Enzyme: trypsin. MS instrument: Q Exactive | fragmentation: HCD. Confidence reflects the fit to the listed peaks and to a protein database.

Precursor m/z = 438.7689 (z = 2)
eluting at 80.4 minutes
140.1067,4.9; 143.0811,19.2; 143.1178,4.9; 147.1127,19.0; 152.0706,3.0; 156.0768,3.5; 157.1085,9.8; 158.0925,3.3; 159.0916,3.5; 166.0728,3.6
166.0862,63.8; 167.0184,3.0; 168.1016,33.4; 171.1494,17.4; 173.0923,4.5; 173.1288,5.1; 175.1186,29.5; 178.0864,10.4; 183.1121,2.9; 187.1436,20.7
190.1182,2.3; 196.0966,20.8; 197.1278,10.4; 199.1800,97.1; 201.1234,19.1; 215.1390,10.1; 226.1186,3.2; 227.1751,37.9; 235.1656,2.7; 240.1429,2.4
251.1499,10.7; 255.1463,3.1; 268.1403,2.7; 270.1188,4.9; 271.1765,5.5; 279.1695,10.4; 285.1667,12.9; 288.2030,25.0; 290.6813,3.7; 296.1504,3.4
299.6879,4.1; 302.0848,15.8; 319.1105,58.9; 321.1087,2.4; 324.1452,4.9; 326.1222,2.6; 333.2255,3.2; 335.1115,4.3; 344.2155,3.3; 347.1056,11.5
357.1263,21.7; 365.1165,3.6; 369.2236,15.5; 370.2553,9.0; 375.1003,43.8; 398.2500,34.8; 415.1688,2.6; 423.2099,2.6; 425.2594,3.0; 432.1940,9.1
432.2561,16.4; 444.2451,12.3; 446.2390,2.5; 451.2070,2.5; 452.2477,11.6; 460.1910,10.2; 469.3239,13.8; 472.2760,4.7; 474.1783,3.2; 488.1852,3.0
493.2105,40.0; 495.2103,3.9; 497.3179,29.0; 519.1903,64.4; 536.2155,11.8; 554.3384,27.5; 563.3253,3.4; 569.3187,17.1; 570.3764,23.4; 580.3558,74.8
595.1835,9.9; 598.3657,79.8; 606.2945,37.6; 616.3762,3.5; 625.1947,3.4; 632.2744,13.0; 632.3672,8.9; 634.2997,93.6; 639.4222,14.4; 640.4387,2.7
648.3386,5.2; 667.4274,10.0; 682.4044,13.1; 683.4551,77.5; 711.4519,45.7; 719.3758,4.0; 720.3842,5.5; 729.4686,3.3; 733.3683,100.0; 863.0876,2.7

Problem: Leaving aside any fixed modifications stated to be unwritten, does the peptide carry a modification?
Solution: No, none.

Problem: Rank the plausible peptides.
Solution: RQLVTLF, highly likely

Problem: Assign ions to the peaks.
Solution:
- y1, 166.0862
- b2-17, 268.1403
- y2, 279.1695
- b2, 285.1667
- b5-18^2, 290.6813
- b5^2, 299.6879
- a3, 370.2553
- b3, 398.2500
- a4, 469.3239
- b4, 497.3179
- b5-18, 580.3558
- b5, 598.3657
- a6, 683.4551
- b6, 711.4519

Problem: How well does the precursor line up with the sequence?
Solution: The expected m/z is 438.7687, making the error +0.4 ppm.

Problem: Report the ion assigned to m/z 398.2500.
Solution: m/z 398.2500: b3, the first 3 residues (RQL), charge 1+.

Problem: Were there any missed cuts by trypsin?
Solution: Missed cleavages: 1; C-terminal to R1.

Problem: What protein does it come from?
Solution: Serine/threonine-protein phosphatase PP1-alpha catalytic subunit (Ppp1ca, P62138), residues 261 to 267; number of other genes with the same peptide: 8.